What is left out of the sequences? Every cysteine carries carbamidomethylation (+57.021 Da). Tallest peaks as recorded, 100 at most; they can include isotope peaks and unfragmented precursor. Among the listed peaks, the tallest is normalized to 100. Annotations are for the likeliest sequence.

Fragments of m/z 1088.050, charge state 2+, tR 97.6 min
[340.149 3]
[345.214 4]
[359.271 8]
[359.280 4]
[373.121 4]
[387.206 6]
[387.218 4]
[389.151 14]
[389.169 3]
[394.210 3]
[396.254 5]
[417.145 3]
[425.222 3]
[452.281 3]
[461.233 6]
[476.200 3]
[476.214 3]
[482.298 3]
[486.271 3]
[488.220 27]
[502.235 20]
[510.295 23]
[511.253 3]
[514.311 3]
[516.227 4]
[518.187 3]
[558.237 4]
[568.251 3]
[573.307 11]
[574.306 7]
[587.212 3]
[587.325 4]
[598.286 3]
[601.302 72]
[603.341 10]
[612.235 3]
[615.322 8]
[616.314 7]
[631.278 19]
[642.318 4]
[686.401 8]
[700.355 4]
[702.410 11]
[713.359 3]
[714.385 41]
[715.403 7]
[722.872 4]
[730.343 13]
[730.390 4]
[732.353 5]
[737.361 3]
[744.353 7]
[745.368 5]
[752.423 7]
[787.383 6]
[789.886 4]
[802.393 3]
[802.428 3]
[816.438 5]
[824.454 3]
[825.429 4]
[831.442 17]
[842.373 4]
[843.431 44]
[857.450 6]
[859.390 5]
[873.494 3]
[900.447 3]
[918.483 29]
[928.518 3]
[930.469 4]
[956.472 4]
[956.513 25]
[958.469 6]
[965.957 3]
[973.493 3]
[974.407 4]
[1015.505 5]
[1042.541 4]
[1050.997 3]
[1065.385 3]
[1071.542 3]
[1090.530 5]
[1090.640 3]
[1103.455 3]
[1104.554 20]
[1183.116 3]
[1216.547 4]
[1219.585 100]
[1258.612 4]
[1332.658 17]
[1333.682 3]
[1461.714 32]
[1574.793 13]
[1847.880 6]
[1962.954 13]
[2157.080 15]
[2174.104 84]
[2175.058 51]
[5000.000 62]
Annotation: 359.271 -> y3, 387.206 -> CLI internal, 389.151 -> IDC internal, 488.220 -> b4, 502.235 -> IDCL internal, 518.187 -> DWSE internal, 573.307 -> a5, 574.306 -> a5 M+1, 601.302 -> b5, 603.341 -> y5, 702.410 -> y6, 714.385 -> b6, 825.429 -> b7-H2O, 831.442 -> y7, 843.431 -> b7, 918.483 -> y8, 928.518 -> a8, 956.513 -> b8, 1071.542 -> b9, 1104.554 -> y9, 1219.585 -> y10, 1332.658 -> y11, 1461.714 -> y12, 1574.793 -> y13, 1847.880 -> y15, 1962.954 -> y16
Possible identities: {"VIDCLIEIDWSEVDELVK": "near certain, 99%"}
Modifications: only the fixed ones; Theoretical neutral mass: 2174.0817 Da; Share of listed intensity explained: 51%; Bond coverage: 13 of 17; Protein: Uncharacterized protein (XAT740_LOCUS22256, A0A814UGN4); Position in protein: 115-132; Neutral mass: 2174.085 Da

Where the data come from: This one is from Adineta vaga. Protease: trypsin. Spectra were acquired on timsTOF Pro.